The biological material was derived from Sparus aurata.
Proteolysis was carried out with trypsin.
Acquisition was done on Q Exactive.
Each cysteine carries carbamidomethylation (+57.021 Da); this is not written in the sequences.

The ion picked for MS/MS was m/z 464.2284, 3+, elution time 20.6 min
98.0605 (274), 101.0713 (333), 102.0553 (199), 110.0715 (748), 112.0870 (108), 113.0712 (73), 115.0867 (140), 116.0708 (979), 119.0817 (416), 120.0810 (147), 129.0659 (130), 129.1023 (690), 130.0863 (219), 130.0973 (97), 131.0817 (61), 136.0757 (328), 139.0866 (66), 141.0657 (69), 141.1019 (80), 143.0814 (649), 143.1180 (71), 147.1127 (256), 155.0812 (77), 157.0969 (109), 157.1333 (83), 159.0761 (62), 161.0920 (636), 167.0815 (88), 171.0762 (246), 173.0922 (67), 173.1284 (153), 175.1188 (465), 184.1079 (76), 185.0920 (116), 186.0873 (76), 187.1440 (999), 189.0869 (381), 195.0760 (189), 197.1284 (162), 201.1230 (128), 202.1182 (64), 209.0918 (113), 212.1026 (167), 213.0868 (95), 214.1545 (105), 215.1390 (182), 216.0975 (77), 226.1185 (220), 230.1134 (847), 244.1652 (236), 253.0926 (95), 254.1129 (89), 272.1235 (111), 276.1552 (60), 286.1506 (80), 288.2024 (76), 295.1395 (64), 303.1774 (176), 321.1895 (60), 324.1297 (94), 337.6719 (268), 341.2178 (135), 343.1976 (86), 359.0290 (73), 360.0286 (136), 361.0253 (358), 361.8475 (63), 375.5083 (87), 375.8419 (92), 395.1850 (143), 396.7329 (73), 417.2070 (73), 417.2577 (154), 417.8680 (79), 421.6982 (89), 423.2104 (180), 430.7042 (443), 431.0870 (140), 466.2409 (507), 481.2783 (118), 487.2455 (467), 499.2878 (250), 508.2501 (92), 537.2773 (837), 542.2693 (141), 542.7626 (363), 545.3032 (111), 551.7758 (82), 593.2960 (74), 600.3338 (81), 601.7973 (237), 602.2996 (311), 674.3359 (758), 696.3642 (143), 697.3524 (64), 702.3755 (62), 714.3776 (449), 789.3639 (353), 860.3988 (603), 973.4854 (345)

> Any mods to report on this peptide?
Modifications to report: none.

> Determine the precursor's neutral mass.
Taking the proton mass 1.00728 off the m/z and then multiplying by 3 gives 1389.663 Da.

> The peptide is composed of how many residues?
12 residues in total.

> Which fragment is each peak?
175.1188 is y1 +R, 303.1774 is y2 +Q, 466.2409 is y3 +Y, 537.2773 is y4 +A, 674.3359 is y5 +H, 337.6719 is y5²⁺, 789.3639 is y6 +D, 395.1850 is y6²⁺, 860.3988 is y7 +A, 430.7042 is y7²⁺, 973.4854 is y8 +I, 487.2455 is y8²⁺, 601.7973 is y10²⁺ +TQ, 189.0869 is b2 +ST, 286.1506 is y2-NH3, 421.6982 is y7-H2O²⁺, 542.2693 is y9-H2O²⁺, 542.7626 is y9-NH3²⁺, 171.0762 is b2-H2O, 272.1235 is b3-H2O, 161.0920 is a2, 324.1297 is int ADH, 343.1976 is int TQI, 101.0713 is imm(Q), 110.0715 is imm(H), 112.0870 is imm(R-NH3), 136.0757 is imm(Y), 602.2996 is y10²⁺ M+1

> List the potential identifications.
STTQIADHAYQR
ID confidence: very high
Could also be: none close

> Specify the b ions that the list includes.
b2.

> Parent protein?
Exocyst complex component Sec8 (EXOC4, A0A671Z1S1), residues 320 to 331.

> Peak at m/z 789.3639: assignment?
Ion: y6. m/z: 789.3639. Corresponds to the last 6 residues (DHAYQR), charge 1+.

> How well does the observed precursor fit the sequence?
Theoretical m/z 464.2285; mass error -0.2 ppm.